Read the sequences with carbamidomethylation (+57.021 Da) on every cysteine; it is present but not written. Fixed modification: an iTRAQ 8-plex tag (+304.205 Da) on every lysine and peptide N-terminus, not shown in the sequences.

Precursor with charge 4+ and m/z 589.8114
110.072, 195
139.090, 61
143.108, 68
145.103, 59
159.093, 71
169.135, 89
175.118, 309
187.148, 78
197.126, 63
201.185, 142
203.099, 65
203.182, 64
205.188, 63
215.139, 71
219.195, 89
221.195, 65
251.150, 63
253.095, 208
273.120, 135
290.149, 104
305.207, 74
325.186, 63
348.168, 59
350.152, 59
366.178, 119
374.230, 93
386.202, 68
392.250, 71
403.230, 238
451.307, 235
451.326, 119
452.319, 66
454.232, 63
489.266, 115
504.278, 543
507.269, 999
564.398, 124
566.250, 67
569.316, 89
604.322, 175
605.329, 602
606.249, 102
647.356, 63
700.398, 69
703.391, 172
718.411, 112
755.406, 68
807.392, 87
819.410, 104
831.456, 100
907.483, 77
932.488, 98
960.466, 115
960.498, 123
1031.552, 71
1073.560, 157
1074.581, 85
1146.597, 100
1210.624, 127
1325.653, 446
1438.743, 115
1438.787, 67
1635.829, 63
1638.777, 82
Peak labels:
110.072	imm. H
169.135	PV-28 internal
175.118	y1
197.126	PV internal
215.139	IT internal
251.150	LH internal
253.095	HD internal
273.120	y2-17
290.149	y2
325.186	PVQ internal
366.178	LHD internal
386.202	y3-17
392.250	b1
403.230	y3
454.232	PVQE internal
489.266	b2-18
504.278	y4
507.269	b2
604.322	b3
605.329	y5
700.398	y6-18
703.391	b4
718.411	y6
755.406	b11^2
831.456	b5
960.498	b6
1073.560	b7
1146.597	y10
1210.624	b8
1325.653	b9
1438.743	b10
1635.829	y14-18
Possible peptides:
1) SDPVQELHDLAEITTLDR: very high, 99%
Molecular formula: C94[13C]7H166N27[15N]O36 | Calculated mass: 2355.2225 Da | Mass error: -2.5 ppm | Backbone bonds with an ion: 17 of 17 | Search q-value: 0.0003 | Source protein: Endoplasmic reticulum protein 44 (ERP44, A0ABI7X669) | Protein's organism: Felis catus | Precursor neutral mass: 2355.216 Da

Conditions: Species sampled: Felis catus. Protein digestion was performed with trypsin. Run on TripleTOF 5600.